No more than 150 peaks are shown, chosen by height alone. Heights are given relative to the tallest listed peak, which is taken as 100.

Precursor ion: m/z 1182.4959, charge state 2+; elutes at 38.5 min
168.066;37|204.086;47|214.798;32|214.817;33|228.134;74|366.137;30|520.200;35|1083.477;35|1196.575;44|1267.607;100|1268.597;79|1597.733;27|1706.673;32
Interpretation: VQSTELC[+57.0215]AGHLAGGTDSC[+57.0215]QGDSGG
Probability: 0.90
Precursor mass error: +0.8 ppm
Share of listed intensity explained: 57%
Organism: Homo sapiens
Precursor neutral mass: 2362.977 Da
Cleavage: one end was not made by the enzyme
Peak identities:
228.134 b(2)
520.200 y(6)
1083.477 b(10)
1196.575 b(11)
1267.607 b(12)
1597.733 b(16)
1706.673 y(18)

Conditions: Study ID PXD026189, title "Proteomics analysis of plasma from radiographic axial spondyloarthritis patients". Species sampled: Homo sapiens. Plasma proteomics of biologic-naive axial spondyloarthritis patients before and during treatment with the TNF inhibitor adalimumab, sampled at baseline, day 3-5, week 2 and week 14. Patients were classified as responders or non-responders by ASAS20 at week 14 to find markers of treatment effect and response. Sample details: material: depleted plasma; treatment: adalimumab; clinical group: axial spondyloarthritis, responder. The proteins underwent trypsin digestion. The experiment used Q Exactive HF as its mass spectrometer.